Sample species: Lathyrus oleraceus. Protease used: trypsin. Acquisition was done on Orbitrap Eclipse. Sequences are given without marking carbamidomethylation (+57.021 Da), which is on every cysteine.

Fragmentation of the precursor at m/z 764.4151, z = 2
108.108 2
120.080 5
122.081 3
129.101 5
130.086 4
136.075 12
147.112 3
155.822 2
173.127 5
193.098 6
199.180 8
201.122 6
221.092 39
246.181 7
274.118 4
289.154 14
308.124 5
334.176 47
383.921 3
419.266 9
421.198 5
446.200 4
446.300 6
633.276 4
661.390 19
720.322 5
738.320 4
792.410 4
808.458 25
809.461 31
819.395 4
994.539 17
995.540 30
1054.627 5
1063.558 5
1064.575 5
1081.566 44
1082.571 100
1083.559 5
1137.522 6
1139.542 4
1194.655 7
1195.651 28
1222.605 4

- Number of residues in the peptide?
  Residues: 13.

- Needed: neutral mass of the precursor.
  1526.816 Da, the result of (m/z minus 1.00728) times 2.

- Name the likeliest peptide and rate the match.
  YGLISWFSQTVVK (0.99)

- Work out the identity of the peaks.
  334.176 = b3 | 1081.566 = y9 | 221.092 = b2 | 808.458 = y7 | 661.390 = y6 | 994.539 = y8 | 136.075 = imm Y | 1194.655 = y10 | 246.181 = y2 | 193.098 = a2 | 446.300 = y4 | 201.122 = internal IS | 129.101 = y1-H2O | 173.127 = internal IS-CO | 120.080 = imm F | 1063.558 = y9-H2O | 274.118 = internal SW | 130.086 = y1-NH3 | 147.112 = y1

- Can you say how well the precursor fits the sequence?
  The calculated m/z comes out at 764.4139, for an error of +1.5 ppm.

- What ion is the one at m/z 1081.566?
  The peak at m/z 1081.566 belongs to y9, i.e. the last 9 residues (SWFSQTVVK), charge 1+.